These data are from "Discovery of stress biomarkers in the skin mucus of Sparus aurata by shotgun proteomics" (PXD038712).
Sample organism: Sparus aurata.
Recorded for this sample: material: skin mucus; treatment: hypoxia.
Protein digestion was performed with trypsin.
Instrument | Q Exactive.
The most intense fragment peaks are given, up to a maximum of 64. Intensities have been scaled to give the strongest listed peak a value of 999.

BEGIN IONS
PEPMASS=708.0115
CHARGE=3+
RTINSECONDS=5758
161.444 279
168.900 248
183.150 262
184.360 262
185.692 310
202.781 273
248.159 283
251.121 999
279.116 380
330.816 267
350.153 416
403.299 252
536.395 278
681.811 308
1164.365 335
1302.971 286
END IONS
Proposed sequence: MFAVTPLMEPVERDEETK, probability 60%; alternatively something unlisted, probability 40%
Precursor neutral mass: 2121.013 Da
Peak annotations: a2 251.121, b3 350.153, b2 279.116, y11 2+ 681.811, y2 248.159